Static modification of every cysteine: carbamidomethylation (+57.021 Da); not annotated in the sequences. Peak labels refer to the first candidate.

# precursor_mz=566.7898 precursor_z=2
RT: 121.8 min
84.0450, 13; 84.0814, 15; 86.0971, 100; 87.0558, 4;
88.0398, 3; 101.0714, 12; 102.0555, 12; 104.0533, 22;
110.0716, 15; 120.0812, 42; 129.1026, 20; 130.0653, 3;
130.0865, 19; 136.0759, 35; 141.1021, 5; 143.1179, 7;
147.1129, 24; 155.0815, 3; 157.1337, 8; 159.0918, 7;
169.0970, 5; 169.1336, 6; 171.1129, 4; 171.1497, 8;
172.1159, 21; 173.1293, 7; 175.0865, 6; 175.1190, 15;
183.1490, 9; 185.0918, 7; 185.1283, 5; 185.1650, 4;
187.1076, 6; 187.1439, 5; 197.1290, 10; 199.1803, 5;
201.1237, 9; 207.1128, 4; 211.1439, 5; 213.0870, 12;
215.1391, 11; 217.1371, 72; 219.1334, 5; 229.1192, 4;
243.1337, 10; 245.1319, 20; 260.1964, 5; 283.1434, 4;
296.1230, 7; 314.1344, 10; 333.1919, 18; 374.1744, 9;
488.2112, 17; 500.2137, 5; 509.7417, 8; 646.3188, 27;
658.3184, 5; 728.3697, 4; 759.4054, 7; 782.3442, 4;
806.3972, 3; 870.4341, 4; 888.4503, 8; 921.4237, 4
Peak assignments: y1 +K (147.1129); y2 +W (333.1919); y5 +PSE (646.3188); y6 +L (759.4054); y7 +E (888.4503); b2 +ML (245.1319); b3 +E (374.1744); y1-H2O (129.1026); y1-NH3 (130.0865); y7-H2O (870.4341); a2 (217.1371); internal LP-CO (183.1490); internal PS (185.0918); internal LP (211.1439); internal LE-CO (215.1391); internal LE (243.1337); internal PSE-H2O (296.1230); internal PSE (314.1344); internal PSEW (500.2137); immonium E-H2O (84.0450); immonium K-NH3 (84.0814); immonium L/I (86.0971); immonium E (102.0555); immonium M (104.0533); immonium W (159.0918)
Call: MLELPSEWK
ID confidence: 0.99
Modified residues: none
Molecular formula: C52H81N11O15S
Calculated mass: 1131.5634 Da
Precursor mass error: +1.4 ppm
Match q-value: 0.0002

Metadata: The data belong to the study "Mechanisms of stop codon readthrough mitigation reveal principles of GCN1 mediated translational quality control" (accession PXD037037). Organisms in this study: Caenorhabditis elegans and Homo sapiens. The digesting enzyme was trypsin. Measured on Q Exactive HF (HCD).